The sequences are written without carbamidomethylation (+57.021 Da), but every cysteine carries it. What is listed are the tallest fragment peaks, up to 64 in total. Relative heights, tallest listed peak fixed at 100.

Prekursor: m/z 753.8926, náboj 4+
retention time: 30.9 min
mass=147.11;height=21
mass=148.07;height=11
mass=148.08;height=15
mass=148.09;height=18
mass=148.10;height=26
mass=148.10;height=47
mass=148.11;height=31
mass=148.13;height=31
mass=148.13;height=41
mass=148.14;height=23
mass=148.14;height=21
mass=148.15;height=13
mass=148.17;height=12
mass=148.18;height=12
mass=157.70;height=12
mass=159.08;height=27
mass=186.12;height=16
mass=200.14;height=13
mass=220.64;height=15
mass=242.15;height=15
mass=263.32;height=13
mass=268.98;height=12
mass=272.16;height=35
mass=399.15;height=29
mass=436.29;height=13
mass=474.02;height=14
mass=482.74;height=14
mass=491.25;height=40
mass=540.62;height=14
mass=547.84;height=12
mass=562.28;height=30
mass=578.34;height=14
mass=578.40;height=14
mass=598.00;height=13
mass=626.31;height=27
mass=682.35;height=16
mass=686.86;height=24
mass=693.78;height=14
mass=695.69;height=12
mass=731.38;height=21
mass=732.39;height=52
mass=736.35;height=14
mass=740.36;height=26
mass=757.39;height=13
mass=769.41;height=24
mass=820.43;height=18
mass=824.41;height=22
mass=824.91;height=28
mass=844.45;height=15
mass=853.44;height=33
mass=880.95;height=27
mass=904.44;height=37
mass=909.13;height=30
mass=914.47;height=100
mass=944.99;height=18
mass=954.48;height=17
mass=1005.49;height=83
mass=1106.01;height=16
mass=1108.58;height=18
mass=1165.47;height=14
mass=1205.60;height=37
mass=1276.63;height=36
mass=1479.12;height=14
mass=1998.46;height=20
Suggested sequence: TGIPDADKVNIQIADGKATVTGDGLSQEAK - 90%
Chemical formula: C127H214N36O48
Precursor mass error: +0.1 ppm
Bond coverage: 13 of 29
Species: Escherichia coli
Neutral mass: 3011.541 Da
Fragment annotation: [(914.47, "y27(3+)"), (1005.49, "y10"), (732.39, "y7"), (904.44, "y9"), (1205.60, "y12"), (1276.63, "y13"), (272.16, "b3"), (562.28, "y5"), (399.15, "internal-PDAD"), (824.91, "y17(2+) M+1"), (626.31, "internal-PDADKV"), (159.08, "b2"), (880.95, "y18(2+)"), (824.41, "y17(2+)"), (147.11, "y1"), (731.38, "y15(2+)"), (944.99, "y19(2+)"), (200.14, "y2-H2O")]

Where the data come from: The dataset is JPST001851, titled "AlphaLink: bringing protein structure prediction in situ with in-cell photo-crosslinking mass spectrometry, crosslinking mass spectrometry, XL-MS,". Sample origin: Escherichia coli. Photo-leucine labelled E. coli UV-crosslinked in cells; membrane enrichment, SDS-PAGE in-gel trypsin digestion, SCX then SEC fractionation; C18 nanoLC on Orbitrap Fusion Lumos, DDA, decision-tree HCD, Orbitrap MS2. The sample: run type: fraction series; strain: K12; material: cells; treatment: photo-leucine labelling and in-cell UV crosslinking; dose: 0.75 mM photo-leucine; time: 22 h growth; medium: M9 minimal medium with 0.2% glucose; extract: membrane fraction, crosslinked peptides enriched by SCX and SEC; fraction: SCX18_SEC6. Enzymatic digestion was performed using trypsin. What were the spectra measured on? Orbitrap Fusion Lumos.